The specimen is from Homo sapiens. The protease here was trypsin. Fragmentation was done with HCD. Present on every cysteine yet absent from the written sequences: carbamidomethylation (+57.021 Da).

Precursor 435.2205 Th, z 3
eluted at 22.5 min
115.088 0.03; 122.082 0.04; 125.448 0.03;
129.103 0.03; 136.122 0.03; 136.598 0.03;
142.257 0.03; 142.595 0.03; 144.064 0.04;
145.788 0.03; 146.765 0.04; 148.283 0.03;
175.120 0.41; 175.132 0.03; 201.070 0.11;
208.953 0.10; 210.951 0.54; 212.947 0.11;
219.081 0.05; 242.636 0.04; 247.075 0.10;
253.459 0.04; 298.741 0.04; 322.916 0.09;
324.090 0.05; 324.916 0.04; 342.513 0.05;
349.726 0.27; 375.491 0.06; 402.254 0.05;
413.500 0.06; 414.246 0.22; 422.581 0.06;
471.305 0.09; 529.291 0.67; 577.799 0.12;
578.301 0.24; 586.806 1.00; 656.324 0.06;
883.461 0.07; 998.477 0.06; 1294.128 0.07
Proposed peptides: {"MDTEEARPAKR": "99%"}
Modifications: none; Molecular formula: C52H90N18O19S; Calculated mass: 1302.6350 Da; Error: +3.6 ppm; Matched intensity: 60%; Bond coverage: 6 of 10; Protein's organism: Homo sapiens; Observed mass: 1302.640 Da; Residues the ladder does not order: T3-E4, A6-R7, P8-K10
Marked peaks: 175.12 y1, 219.08 a2, 247.08 b2, 349.73 y6^2+, 414.25 y7^2+, 471.31 y4, 529.29 y9^2+, 577.80 y10-H2O^2+, 578.30 y10-NH3^2+, 586.81 y10^2+